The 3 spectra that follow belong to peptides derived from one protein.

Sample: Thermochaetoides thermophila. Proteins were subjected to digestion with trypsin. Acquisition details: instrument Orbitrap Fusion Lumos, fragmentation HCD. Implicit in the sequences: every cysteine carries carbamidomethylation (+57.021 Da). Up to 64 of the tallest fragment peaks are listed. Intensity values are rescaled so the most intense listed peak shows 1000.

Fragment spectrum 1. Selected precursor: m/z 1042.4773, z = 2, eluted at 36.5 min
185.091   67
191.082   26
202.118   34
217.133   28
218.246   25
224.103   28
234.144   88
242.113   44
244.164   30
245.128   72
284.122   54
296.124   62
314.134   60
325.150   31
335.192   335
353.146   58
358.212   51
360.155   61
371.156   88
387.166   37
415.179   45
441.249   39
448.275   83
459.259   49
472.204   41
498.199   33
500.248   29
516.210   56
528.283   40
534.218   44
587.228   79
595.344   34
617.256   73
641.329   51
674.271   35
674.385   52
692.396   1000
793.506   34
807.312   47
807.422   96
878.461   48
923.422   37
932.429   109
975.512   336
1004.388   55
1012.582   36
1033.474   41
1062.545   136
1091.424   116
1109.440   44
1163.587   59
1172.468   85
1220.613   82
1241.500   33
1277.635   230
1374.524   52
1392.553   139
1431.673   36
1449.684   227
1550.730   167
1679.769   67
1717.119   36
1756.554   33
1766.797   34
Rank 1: YGPSETGDGGTSPADPFITSK
Confidence in the match: 0.99
Fragment assignments:
185.091   67 <internal-PS>
191.082   26 <?>
202.118   34 <?>
217.133   28 <internal-PF-CO>
218.246   25 <?>
224.103   28 <internal-GPS-H2O>
234.144   88 <y2+>
242.113   44 <internal-GPS>
244.164   30 <?>
245.128   72 <internal-PF>
284.122   54 <internal-PAD>
296.124   62 <internal-PSE-H2O>
314.134   60 <internal-PSE>
325.150   31 <?>
335.192   335 <y3+>
353.146   58 <?>
358.212   51 <internal-PFI>
360.155   61 <internal-DPF>
371.156   88 <internal-GPSE>
387.166   37 <b4-H2O+>
415.179   45 <internal-PSET>
441.249   39 <?>
448.275   83 <y4+>
459.259   49 <internal-PFIT>
472.204   41 <internal-PSETG>
498.199   33 <?>
500.248   29 <?>
516.210   56 <b5-H2O+>
528.283   40 <?>
534.218   44 <b5+>
587.228   79 <internal-PSETGD>
595.344   34 <y5+>
617.256   73 <b6-H2O+>
641.329   51 <internal-PADPFI>
674.271   35 <b7-H2O+>
674.385   52 <y6-H2O+>
692.396   1000 <y6+>
793.506   34 <?>
807.312   47 <b8+>
807.422   96 <y7+>
878.461   48 <y8+>
923.422   37 <y19-H2O++>
932.429   109 <y19++>
975.512   336 <y9+>
1004.388   55 <b11-H2O+>
1012.582   36 <?>
1033.474   41 <prec-H2O++>
1062.545   136 <y10+>
1091.424   116 <b12-H2O+>
1109.440   44 <b12+>
1163.587   59 <y11+>
1172.468   85 <?>
1220.613   82 <y12+>
1241.500   33 <?>
1277.635   230 <y13+>
1374.524   52 <?>
1392.553   139 <b15+>
1431.673   36 <y15-H2O+>
1449.684   227 <y15+>
1550.730   167 <y16+>
1679.769   67 <y17+>
1717.119   36 <?>
1756.554   33 <?>
1766.797   34 <y18+>

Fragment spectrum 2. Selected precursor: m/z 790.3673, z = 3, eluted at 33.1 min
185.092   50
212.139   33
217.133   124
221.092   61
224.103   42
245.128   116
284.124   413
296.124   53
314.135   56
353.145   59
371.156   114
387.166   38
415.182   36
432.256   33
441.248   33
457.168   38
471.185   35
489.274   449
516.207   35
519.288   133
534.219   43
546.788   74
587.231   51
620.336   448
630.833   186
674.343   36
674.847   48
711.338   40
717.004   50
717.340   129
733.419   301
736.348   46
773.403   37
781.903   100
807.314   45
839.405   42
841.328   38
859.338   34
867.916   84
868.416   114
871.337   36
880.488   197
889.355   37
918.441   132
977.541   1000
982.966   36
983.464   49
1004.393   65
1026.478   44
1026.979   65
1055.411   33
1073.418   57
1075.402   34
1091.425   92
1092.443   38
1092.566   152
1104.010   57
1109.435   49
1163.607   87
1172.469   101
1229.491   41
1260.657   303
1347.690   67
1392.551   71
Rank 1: YGPSETGDGGTSPADPFITSKER
Confidence in the match: 0.99
Fragment assignments:
185.092   50 <internal-PS>
212.139   33 <?>
217.133   124 <internal-PF-CO>
221.092   61 <b2+>
224.103   42 <?>
245.128   116 <internal-PF>
284.124   413 <internal-PAD>
296.124   53 <internal-PSE-H2O>
314.135   56 <internal-PSE>
353.145   59 <?>
371.156   114 <internal-GPSE>
387.166   38 <b4-H2O+>
415.182   36 <internal-PSET>
432.256   33 <y3+>
441.248   33 <?>
457.168   38 <?>
471.185   35 <?>
489.274   449 <y8++>
516.207   35 <b5-H2O+>
519.288   133 <y4+>
534.219   43 <b5+>
546.788   74 <y9++>
587.231   51 <internal-PSETGD>
620.336   448 <y5+>
630.833   186 <y11++>
674.343   36 <y12++>
674.847   48 <y12++ M+1>
711.338   40 <?>
717.004   50 <y21+++>
717.340   129 <?>
733.419   301 <y6+>
736.348   46 <?>
773.403   37 <?>
781.903   100 <?>
807.314   45 <b8+>
839.405   42 <y16++>
841.328   38 <?>
859.338   34 <?>
867.916   84 <y17++>
868.416   114 <y17++ M+1>
871.337   36 <?>
880.488   197 <y7+>
889.355   37 <?>
918.441   132 <y18++>
977.541   1000 <y8+>
982.966   36 <y19++>
983.464   49 <y19++ M+1>
1004.393   65 <b11-H2O+>
1026.478   44 <y20++>
1026.979   65 <y20++ M+1>
1055.411   33 <?>
1073.418   57 <?>
1075.402   34 <?>
1091.425   92 <b12-H2O+>
1092.443   38 <?>
1092.566   152 <y9+>
1104.010   57 <?>
1109.435   49 <b12+>
1163.607   87 <y10+>
1172.469   101 <?>
1229.491   41 <?>
1260.657   303 <y11+>
1347.690   67 <y12+>
1392.551   71 <b15+>

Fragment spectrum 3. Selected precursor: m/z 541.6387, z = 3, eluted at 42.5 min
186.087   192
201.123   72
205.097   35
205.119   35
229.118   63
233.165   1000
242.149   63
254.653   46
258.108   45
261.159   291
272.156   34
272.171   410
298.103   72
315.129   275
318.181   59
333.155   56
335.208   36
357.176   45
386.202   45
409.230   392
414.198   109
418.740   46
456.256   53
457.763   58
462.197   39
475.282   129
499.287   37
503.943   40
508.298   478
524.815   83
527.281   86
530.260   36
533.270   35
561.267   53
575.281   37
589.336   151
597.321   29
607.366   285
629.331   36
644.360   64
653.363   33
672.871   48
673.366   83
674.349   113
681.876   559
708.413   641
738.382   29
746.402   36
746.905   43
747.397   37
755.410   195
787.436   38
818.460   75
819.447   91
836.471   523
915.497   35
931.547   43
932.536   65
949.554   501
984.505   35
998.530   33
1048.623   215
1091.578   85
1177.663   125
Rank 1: LFGQEVLQTVVHPR
Confidence in the match: 0.99
Fragment assignments:
186.087   192 <internal-GQ>
201.123   72 <internal-TV>
205.097   35 <internal-FG>
205.119   35 <y3++>
229.118   63 <internal-EV>
233.165   1000 <a2+>
242.149   63 <internal-LQ>
254.653   46 <y4++>
258.108   45 <internal-QE>
261.159   291 <b2+>
272.156   34 <?>
272.171   410 <y2+>
298.103   72 <?>
315.129   275 <internal-GQE>
318.181   59 <b3+>
333.155   56 <internal-FGQ>
335.208   36 <?>
357.176   45 <internal-QEV>
386.202   45 <?>
409.230   392 <y3+>
414.198   109 <internal-GQEV>
418.740   46 <y7++>
456.256   53 <?>
457.763   58 <?>
462.197   39 <internal-FGQE>
475.282   129 <y8++>
499.287   37 <?>
503.943   40 <y13+++>
508.298   478 <y4+>
524.815   83 <y9++>
527.281   86 <?>
530.260   36 <?>
533.270   35 <?>
561.267   53 <?>
575.281   37 <b5+>
589.336   151 <y10++>
597.321   29 <?>
607.366   285 <y5+>
629.331   36 <?>
644.360   64 <y11-H2O++>
653.363   33 <y11++>
672.871   48 <y12-H2O++>
673.366   83 <y12-NH3++>
674.349   113 <b6+>
681.876   559 <y12++>
708.413   641 <y6+>
738.382   29 <?>
746.402   36 <y13-H2O++>
746.905   43 <y13-H2O++ M+1>
747.397   37 <?>
755.410   195 <y13++>
787.436   38 <b7+>
818.460   75 <y7-H2O+>
819.447   91 <y7-NH3+>
836.471   523 <y7+>
915.497   35 <b8+>
931.547   43 <y8-H2O+>
932.536   65 <y8-NH3+>
949.554   501 <y8+>
984.505   35 <?>
998.530   33 <b9-H2O+>
1048.623   215 <y9+>
1091.578   85 <?>
1177.663   125 <y10+>

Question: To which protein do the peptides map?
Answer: chitin synthase (CTHT_0030070, G0S3N9, Chaetomium thermophilum).